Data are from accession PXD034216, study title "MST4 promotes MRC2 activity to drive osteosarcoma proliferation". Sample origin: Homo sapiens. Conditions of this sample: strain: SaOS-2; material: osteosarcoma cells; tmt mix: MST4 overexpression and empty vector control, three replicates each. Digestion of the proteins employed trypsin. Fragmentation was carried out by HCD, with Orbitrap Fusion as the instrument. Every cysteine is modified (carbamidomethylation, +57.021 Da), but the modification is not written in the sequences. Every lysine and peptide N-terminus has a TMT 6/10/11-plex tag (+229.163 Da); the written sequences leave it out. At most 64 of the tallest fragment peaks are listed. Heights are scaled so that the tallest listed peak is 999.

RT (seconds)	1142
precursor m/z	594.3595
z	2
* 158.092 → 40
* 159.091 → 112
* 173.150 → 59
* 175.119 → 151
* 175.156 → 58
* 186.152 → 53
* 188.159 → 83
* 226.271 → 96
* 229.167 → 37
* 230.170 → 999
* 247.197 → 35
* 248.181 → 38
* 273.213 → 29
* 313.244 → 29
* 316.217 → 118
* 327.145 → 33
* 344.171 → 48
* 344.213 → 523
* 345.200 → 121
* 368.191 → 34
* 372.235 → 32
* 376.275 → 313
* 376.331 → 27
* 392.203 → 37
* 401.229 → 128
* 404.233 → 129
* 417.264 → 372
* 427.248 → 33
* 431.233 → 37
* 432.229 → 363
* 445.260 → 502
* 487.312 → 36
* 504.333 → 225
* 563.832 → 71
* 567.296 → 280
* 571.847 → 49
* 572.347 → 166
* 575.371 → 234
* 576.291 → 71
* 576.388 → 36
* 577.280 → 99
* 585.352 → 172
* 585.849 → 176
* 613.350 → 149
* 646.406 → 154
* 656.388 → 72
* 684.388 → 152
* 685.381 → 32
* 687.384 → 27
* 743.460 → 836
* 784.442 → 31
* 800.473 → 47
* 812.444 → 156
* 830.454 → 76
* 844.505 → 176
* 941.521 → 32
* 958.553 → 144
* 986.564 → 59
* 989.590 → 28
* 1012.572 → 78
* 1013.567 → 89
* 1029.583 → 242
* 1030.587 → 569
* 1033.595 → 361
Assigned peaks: tag ion at 230.170, a1 at 316.217, b1 at 344.213, int(PAAQ) at 368.191, y5 2+ at 372.235, y1 at 376.275, a2 at 417.264, b2-H2O at 427.248, b2 at 445.260, y2 at 504.333, y3 at 575.371, prec-H2O 2+ at 585.352, prec-NH3 2+ at 585.849, b4 at 613.350, y4 at 646.406, a5 at 656.388, b5 at 684.388, y5 at 743.460, b6 at 812.444, y6 at 844.505
Match: NTPAAQK (confidence 0.99)
Chemical formula: C46[13C]8H92N12[15N]2O15; Intensity explained: 55%; Bond coverage: 6 of 6; From protein: Zinc finger protein 800 (ZNF800, Q2TB10); Protein's organism: Homo sapiens; Neutral mass: 1186.704 Da